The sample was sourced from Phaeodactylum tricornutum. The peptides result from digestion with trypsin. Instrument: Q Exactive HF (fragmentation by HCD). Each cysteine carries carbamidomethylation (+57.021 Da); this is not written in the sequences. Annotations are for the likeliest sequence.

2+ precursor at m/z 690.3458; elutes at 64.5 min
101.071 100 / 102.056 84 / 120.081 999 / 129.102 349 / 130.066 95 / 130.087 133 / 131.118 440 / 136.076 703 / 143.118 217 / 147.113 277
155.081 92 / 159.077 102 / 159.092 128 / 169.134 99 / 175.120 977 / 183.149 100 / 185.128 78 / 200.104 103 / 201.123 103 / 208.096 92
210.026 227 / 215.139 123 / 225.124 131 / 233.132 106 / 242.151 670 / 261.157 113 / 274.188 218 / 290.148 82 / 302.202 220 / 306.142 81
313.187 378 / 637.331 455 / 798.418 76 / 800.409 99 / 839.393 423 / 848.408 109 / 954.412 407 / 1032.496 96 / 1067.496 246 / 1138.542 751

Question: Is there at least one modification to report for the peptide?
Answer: None to report.

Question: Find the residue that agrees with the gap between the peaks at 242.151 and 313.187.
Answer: Measured gap 71.036 versus residue mass 71.037: a match to alanine (A).

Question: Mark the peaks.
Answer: Q immonium at 101.071, F immonium at 120.081, y1 at 175.120, internal-AL at 185.128, internal-QA at 200.104, internal-SL at 201.123, b2-NH3 at 225.124, b2 at 242.151, y2 at 290.148, b3 at 313.187, y5 at 637.331, y7 at 839.393, y8 at 954.412, y9 at 1067.496, y10 at 1138.542

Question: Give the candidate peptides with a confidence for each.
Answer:
#1 IQALDSDSLFDR	very strong, 99%

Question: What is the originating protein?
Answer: Uncharacterized protein (PTTT1_LOCUS4314, A0A8J9TDS9), residues 76 to 87.

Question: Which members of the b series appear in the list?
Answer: b2 and b3.